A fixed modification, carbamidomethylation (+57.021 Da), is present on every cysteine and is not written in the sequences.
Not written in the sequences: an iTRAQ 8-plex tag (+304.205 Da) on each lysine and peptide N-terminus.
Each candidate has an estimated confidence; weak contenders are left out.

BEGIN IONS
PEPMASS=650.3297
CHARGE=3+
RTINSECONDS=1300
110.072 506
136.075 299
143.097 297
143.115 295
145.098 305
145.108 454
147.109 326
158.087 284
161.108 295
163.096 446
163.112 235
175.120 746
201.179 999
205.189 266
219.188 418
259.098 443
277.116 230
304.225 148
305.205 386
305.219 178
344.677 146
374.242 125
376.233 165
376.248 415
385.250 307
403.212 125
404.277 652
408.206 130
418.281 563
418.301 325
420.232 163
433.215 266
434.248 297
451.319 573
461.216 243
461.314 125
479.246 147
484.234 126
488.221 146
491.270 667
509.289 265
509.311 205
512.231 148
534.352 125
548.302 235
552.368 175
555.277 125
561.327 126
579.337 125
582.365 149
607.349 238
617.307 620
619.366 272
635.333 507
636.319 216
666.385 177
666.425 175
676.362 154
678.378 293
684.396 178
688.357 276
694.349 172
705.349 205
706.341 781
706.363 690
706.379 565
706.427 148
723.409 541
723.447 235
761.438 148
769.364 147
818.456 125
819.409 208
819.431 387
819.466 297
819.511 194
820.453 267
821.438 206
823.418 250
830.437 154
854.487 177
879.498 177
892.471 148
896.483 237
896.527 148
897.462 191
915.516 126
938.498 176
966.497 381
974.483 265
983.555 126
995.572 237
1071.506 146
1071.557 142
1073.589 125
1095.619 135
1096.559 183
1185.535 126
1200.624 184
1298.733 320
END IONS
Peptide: ADGSAIFEMGNTK (firm, 99%)
PTMs: only the fixed ones; Mass error: -26.3 ppm; Bonds covered: 12 of 12; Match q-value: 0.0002; Measured neutral mass: 1947.967 Da; Order not fixed by the main ion series: none
Peak labels: {"b5": 706.363, "b2": 491.270, "b4-H2O": 617.307, "y1": 451.319, "b4": 635.333, "b1": 376.248, "b7": 966.497, "b6": 819.466, "a5": 678.378, "b5-H2O": 688.357, "b3": 548.302, "y4": 723.447, "intact tag": 305.219, "y5": 854.487, "y2": 552.368, "y3": 666.425, "y4-NH3": 706.427, "y2-H2O": 534.352}

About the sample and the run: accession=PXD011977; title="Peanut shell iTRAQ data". Taxon: Arachis hypogaea. Sample details: run type: fraction series; material: shell; extract: high-pH reversed-phase peptide fraction; itraq channels: mixed treatment conditions. Enzyme used for proteolysis: trypsin. Data acquired on TripleTOF 5600.